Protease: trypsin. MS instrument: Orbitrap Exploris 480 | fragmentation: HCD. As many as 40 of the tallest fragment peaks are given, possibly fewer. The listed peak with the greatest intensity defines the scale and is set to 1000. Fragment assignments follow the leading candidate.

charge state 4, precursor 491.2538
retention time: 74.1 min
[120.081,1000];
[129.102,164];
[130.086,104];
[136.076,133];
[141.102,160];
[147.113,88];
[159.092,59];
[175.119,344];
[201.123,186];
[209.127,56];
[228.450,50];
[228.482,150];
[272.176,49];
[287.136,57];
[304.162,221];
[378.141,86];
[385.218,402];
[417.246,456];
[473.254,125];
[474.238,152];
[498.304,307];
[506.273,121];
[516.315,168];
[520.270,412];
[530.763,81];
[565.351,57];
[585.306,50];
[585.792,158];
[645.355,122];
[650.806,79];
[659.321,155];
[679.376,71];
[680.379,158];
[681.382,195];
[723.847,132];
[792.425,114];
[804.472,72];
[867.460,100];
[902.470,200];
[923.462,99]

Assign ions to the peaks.
120.081 = imm(F); 175.119 = y1; 209.127 = y3²⁺; 287.136 = y2-NH3; 304.162 = y2; 385.218 = b3; 417.246 = y3; 498.304 = b4; 516.315 = y4; 520.270 = b8²⁺; 530.763 = y8²⁺; 585.792 = b9²⁺; 645.355 = y5; 650.806 = b10-NH3²⁺; 659.321 = b10²⁺; 723.847 = b11²⁺; 792.425 = y6; 902.470 = b7; 923.462 = y7

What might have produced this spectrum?
RLDLFQEHMFEVLER
Match confidence: 99%
Alternative assignments: none close

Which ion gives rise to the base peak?
For m/z 120.081, the assignment is imm(F): the immonium ion of phenylalanine.

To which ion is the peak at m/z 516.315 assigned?
m/z 516.315: y4, the last 4 residues (VLER), charge 1+.

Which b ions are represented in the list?
b3, b4, b7, b8, b9, b10 and b11.

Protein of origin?
Protein polybromo-1 (PBRM1, Q86U86), residues 836 to 850.